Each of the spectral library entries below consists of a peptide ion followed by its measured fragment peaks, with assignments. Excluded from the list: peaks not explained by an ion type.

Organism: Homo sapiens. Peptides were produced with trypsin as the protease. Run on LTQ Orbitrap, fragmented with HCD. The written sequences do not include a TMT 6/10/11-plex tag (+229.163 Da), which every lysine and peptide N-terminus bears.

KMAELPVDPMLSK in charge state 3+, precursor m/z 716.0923
mz:169.1337 int:14 (internal-PV-28)
mz:185.0922 int:4 (internal-DP-28)
mz:197.1285 int:6 (internal-PV)
mz:201.1058 int:14 (internal-PM-28)
mz:213.0866 int:4 (internal-DP)
mz:229.1007 int:14 (internal-PM)
mz:230.1704 int:54 (cleaved tag)
mz:294.2182 int:4 (b1^2)
mz:312.1557 int:21 (internal-PVD)
mz:344.1273 int:3 (internal-DPM)
mz:359.7385 int:8 (b2^2)
mz:376.2762 int:32 (y1)
mz:395.2570 int:18 (b3^2)
mz:459.7782 int:100 (b4^2)
mz:463.3080 int:53 (y2)
mz:516.3203 int:46 (b5^2)
mz:559.4365 int:3 (a1)
mz:564.8470 int:17 (b6^2)
mz:576.3922 int:37 (y3)
mz:587.4295 int:12 (b1)
mz:614.3801 int:5 (b7^2)
mz:671.8939 int:23 (b8^2)
mz:707.4325 int:20 (y4)
mz:718.4708 int:7 (b2)
mz:789.5067 int:11 (b3)
mz:804.4854 int:67 (y5)
mz:890.5543 int:13 (a4)
mz:918.5491 int:39 (b4)
mz:1003.6421 int:8 (a5)
mz:1018.5901 int:3 (y7)
mz:1031.6316 int:18 (b5)
mz:1115.6323 int:7 (y8)
mz:1342.7793 int:7 (b8)
Estimated probability: 0.99

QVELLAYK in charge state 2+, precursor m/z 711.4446
mz:136.0761 int:7 (imm. Y)
mz:201.1240 int:2 (internal-VE-28)
mz:229.1188 int:5 (internal-VE)
mz:230.1707 int:100 (cleaved tag)
mz:330.2346 int:23 (a1)
mz:342.2043 int:3 (internal-VEL)
mz:358.2296 int:47 (b1)
mz:376.2765 int:37 (y1)
mz:429.3019 int:7 (a2)
mz:457.2980 int:17 (b2)
mz:539.3402 int:26 (y2)
mz:558.3454 int:7 (a3)
mz:586.3409 int:49 (b3)
mz:610.3770 int:25 (y3)
mz:671.4307 int:6 (a4)
mz:699.4250 int:38 (b4)
mz:702.9309 int:3 (p-17^2)
mz:723.4617 int:18 (y4)
mz:784.5173 int:4 (a5)
mz:812.5093 int:28 (b5)
mz:836.5483 int:10 (y5)
mz:883.5468 int:20 (b6)
mz:965.5901 int:9 (y6)
mz:1046.6144 int:4 (b7)
mz:1064.6613 int:9 (y7)
Estimated probability: 0.99

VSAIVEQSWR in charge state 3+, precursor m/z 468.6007
mz:158.0926 int:10 (y1-17)
mz:159.0916 int:17 (imm. W)
mz:175.1191 int:34 (y1)
mz:230.1707 int:42 (cleaved tag)
mz:246.1243 int:6 (internal-SW-28)
mz:274.1190 int:6 (internal-SW)
mz:301.2449 int:7 (a1)
mz:329.2386 int:13 (b1)
mz:344.1727 int:9 (y2-17)
mz:361.1996 int:8 (y2)
mz:398.2609 int:5 (b2-18)
mz:416.2709 int:37 (b2)
mz:448.2305 int:17 (y3)
mz:459.3127 int:22 (a3)
mz:487.3083 int:100 (b3)
mz:558.2792 int:4 (y4-18)
mz:559.2626 int:8 (y4-17)
mz:572.3972 int:9 (a4)
mz:576.2897 int:21 (y4)
mz:600.3926 int:48 (b4)
mz:687.3210 int:9 (y5-18)
mz:699.4620 int:5 (b5)
mz:705.3326 int:24 (y5)
mz:804.4011 int:10 (y6)
Estimated probability: 0.99

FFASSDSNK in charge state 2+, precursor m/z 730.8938
mz:120.0809 int:6 (imm. F)
mz:230.1704 int:100 (cleaved tag)
mz:349.2439 int:10 (a1)
mz:376.2763 int:21 (y1)
mz:377.2387 int:18 (b1)
mz:490.3205 int:3 (y2)
mz:496.3125 int:6 (a2)
mz:524.3069 int:11 (b2)
mz:567.3485 int:2 (a3)
mz:577.3518 int:14 (y3)
mz:595.3434 int:8 (b3)
mz:682.3762 int:4 (b4)
mz:692.3784 int:3 (y4)
mz:779.4056 int:4 (y5)
mz:866.4432 int:7 (y6)
mz:884.4374 int:11 (b6)
mz:937.4798 int:6 (y7)
mz:971.4657 int:2 (b7)
mz:1084.5455 int:6 (y8)
Estimated probability: 0.99

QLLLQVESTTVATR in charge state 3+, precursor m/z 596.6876
mz:112.0872 int:4 (imm. R-17)
mz:158.0925 int:8 (y1-17)
mz:173.0921 int:3 (internal-AT)
mz:173.1286 int:5 (internal-TV-28)
mz:175.1191 int:24 (y1)
mz:183.1129 int:9 (internal-TV-18)
mz:201.1235 int:8 (internal-TV)
mz:229.1190 int:5 (internal-VE)
mz:230.1706 int:26 (cleaved tag)
mz:242.1504 int:7 (internal-LQ)
mz:259.1406 int:7 (y2-17)
mz:276.1668 int:5 (y2)
mz:330.1778 int:7 (y3-17)
mz:330.2339 int:6 (a1)
mz:347.2043 int:11 (y3)
mz:358.2294 int:38 (b1)
mz:443.3192 int:9 (a2)
mz:446.2728 int:11 (y4)
mz:471.3135 int:82 (b2)
mz:547.3207 int:13 (y5)
mz:556.4033 int:9 (a3)
mz:584.3978 int:100 (b3)
mz:648.3683 int:12 (y6)
mz:669.4872 int:4 (a4)
mz:697.4818 int:43 (b4)
mz:717.3896 int:3 (y7-18)
mz:735.4003 int:32 (y7)
mz:797.5444 int:5 (a5)
mz:825.5409 int:26 (b5)
mz:846.4317 int:7 (y8-18)
mz:864.4431 int:28 (y8)
mz:963.5120 int:13 (y9)
mz:1074.5481 int:2 (y10-17)
mz:1091.5718 int:2 (y10)
Estimated probability: 0.99